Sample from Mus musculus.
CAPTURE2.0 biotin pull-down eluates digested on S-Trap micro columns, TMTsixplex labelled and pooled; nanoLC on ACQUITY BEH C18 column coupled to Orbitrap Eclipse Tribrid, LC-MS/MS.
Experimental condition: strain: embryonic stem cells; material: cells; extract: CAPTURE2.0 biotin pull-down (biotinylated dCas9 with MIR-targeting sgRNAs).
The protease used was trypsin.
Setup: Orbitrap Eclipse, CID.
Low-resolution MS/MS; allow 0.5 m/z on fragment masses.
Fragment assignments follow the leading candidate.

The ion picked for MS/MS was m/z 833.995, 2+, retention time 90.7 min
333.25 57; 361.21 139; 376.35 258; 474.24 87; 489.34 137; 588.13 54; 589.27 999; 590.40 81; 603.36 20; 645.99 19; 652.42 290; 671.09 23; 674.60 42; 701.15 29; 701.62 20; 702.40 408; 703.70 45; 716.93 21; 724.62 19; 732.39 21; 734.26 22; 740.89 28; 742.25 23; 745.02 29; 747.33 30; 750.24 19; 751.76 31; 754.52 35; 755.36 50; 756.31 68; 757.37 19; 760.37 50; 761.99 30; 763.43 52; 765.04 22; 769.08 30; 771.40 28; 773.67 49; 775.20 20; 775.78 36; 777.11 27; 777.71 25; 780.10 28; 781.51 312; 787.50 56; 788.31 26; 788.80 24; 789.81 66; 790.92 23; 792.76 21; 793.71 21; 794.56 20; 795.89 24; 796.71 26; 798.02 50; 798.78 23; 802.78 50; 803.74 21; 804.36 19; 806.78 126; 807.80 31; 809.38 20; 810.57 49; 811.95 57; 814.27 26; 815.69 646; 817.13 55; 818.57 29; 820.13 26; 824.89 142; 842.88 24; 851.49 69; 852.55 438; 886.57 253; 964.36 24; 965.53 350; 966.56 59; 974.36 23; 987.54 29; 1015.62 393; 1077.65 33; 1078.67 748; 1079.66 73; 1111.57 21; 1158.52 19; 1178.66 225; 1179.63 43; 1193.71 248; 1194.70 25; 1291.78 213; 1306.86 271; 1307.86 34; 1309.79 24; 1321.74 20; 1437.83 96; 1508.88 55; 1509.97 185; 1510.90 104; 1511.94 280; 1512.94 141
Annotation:
376.35,y1
489.34,y2
652.42,y3
781.51,y4
852.55,y5
965.53,y6
1078.67,y7
1193.71,y8
1306.86,y9
361.21,b1
474.24,b2
589.27,b3
702.40,b4
815.69,b5
886.57,b6
1015.62,b7
1178.66,b8
1291.78,b9
763.43,y4-18
333.25,a1
787.50,a5
987.54,a7
824.89,precursor-18^2
590.40,b3 iso1
966.56,y6 iso1
1079.66,y7 iso1
1179.63,b8 iso1
1194.70,y8 iso1
1307.86,y9 iso1
Candidate: (tmt)-MLDILAEYLK(tmt) (confident)
Modified residues: a TMT 6/10/11-plex tag on the N-terminus and a TMT 6/10/11-plex tag on K10 | Chemical formula: C72[13C]8H133N13[15N]2O20S | Calculated monoisotopic mass: 1665.9781 Da | Bonds covered: 9 of 9 | Protein: Chromodomain-helicase-DNA-binding protein 1 (Chd1, P40201) | Taxon: Mus musculus | Measured neutral mass: 1665.975 Da | Residues the ladder does not order: none